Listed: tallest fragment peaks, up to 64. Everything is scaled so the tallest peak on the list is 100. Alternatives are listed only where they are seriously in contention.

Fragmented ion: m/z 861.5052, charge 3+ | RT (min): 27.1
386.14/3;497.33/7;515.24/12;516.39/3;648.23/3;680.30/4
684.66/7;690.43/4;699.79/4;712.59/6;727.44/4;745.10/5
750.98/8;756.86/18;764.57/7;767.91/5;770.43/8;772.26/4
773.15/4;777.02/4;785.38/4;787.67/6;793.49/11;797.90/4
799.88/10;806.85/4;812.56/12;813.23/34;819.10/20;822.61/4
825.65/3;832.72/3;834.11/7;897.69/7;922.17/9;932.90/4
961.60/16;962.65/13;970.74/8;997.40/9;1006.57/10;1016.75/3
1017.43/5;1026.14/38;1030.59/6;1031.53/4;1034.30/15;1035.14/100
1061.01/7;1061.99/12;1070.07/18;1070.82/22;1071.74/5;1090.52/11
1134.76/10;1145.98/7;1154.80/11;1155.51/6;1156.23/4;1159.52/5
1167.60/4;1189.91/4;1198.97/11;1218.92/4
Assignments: 1030.59: y8, 922.17: y16++, 1070.07: y19++, 1198.97: y21++, 799.88: y21+++, 515.24: b5, 1167.60: b12, 777.02: b15++, 1026.14: b19++, 1090.52: b20++, 1154.80: b21++, 770.43: b21+++, 1218.92: b22++, 813.23: b22+++, 497.33: b5-H2O, 516.39: b5 iso1, 1031.53: y8 iso1
Peptide call: SVEKAPKGLEGAKKEKQNKKEKK
Confidence in the match: almost certain, 99%
Runners-up: none
Modified residues: none
Elemental formula: C112H200N34O35
Calculated monoisotopic mass: 2581.4915 Da
Precursor mass error: +0.9 ppm
Explained intensity: 31%
Bond coverage: 10 of 22
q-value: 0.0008
Protein match: tRNA-aminoacylation cofactor arc1 (SPAC30C2.04, Q9P6K7)
Location: 233-255
Species: Schizosaccharomyces pombe
Measured neutral mass: 2581.494 Da
Cleavage: one end was not made by the enzyme

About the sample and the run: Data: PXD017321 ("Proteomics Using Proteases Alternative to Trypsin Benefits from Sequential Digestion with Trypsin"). Origin (species): Schizosaccharomyces pombe OY26. Instrument = LTQ Orbitrap Elite; fragmentation = CID. Fragment m/z values are accurate only to about 0.5.